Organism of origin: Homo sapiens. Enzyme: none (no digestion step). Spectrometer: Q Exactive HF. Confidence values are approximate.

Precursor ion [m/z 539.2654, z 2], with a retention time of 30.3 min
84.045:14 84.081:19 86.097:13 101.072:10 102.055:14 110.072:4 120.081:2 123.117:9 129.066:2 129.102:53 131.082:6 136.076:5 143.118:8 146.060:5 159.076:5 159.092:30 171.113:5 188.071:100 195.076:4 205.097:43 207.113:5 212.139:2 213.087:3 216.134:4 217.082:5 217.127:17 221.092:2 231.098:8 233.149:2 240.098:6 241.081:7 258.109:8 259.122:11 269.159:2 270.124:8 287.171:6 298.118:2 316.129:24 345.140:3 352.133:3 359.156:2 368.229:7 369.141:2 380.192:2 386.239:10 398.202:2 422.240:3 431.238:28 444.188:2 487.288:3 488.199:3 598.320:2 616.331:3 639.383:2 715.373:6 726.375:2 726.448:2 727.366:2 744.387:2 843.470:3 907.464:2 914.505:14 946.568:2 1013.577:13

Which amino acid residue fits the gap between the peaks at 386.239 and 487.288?
Observed difference: 101.049. Matching residue: threonine (T). Residue mass: 101.048.

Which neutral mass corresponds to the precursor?
M = (m/z − 1.00728) × 2 = 1076.516 Da.

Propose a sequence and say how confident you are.
ASKVTEQEW
Certainty: near certain

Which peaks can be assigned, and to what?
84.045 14 imm. E-H2O
84.081 19 imm. K-NH3
86.097 13 none
101.072 10 imm. Q
102.055 14 imm. E
110.072 4 none
120.081 2 none
123.117 9 none
129.066 2 none
129.102 53 none
131.082 6 a2
136.076 5 none
143.118 8 none
146.060 5 none
159.076 5 b2
159.092 30 imm. W
171.113 5 none
188.071 100 none
195.076 4 none
205.097 43 y1
207.113 5 none
212.139 2 none
213.087 3 none
216.134 4 none
217.082 5 none
217.127 17 none
221.092 2 none
231.098 8 none
233.149 2 none
240.098 6 none
241.081 7 none
258.109 8 none
259.122 11 none
269.159 2 b3-H2O
270.124 8 none
287.171 6 b3
298.118 2 none
316.129 24 y2-H2O
345.140 3 none
352.133 3 none
359.156 2 int(TEQ)
368.229 7 b4-H2O
369.141 2 none
380.192 2 none
386.239 10 b4
398.202 2 none
422.240 3 none
431.238 28 none
444.188 2 y3-H2O
487.288 3 b5
488.199 3 int(TEQE)
598.320 2 b6-H2O
616.331 3 b6
639.383 2 none
715.373 6 none
726.375 2 b7-H2O
726.448 2 none
727.366 2 b7-NH3
744.387 2 b7
843.470 3 none
907.464 2 none
914.505 14 none
946.568 2 none
1013.577 13 none

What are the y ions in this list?
y1.